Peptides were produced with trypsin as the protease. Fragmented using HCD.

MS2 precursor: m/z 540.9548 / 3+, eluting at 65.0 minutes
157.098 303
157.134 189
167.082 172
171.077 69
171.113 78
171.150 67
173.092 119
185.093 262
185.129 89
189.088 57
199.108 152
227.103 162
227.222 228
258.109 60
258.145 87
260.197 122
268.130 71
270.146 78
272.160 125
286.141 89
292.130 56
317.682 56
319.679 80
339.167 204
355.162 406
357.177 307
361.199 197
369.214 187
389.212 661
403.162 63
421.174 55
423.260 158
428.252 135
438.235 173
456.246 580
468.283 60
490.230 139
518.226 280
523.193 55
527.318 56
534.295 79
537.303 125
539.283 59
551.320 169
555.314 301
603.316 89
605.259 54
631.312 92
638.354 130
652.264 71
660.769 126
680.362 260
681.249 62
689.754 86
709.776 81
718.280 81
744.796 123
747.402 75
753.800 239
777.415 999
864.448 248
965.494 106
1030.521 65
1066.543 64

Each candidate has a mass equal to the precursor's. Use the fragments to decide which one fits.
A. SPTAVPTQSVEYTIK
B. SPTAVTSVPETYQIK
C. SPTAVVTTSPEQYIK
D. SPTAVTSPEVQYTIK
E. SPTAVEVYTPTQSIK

C fits best.

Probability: 99%
Annotation: y6+ at 777.415, y6++ at 389.212, b5+ at 456.246, int. PEQ at 355.162, b4+ at 357.177, a2+ at 157.098, b6+ at 555.314, int. PEQY at 518.226, b2+ at 185.093, y5+ at 680.362, y7+ at 864.448, b4-H2O+ at 339.167, int. PTAV at 369.214, b5-H2O+ at 438.235, b2-H2O+ at 167.082, y4+ at 551.320, int. PE at 227.103, y3+ at 423.260, int. PT at 199.108, a5+ at 428.252, b7-H2O+ at 638.354, int. TAV at 272.160, b6-H2O+ at 537.303, y2+ at 260.197, int. TA at 173.092, y8+ at 965.494, int. PEQYI at 631.312, b3+ at 286.141, a3+ at 258.145, y4-NH3+ at 534.295, int. AV at 171.113, int. PTA at 270.146, b3-H2O+ at 268.130, int. TS-H2O at 171.077, y9+ at 1066.543, int. EQY-H2O at 403.162, int. PTAVV at 468.283, int. EQ at 258.109, int. TS at 189.088, a6+ at 527.318, int. QY at 292.130, int. EQY at 421.174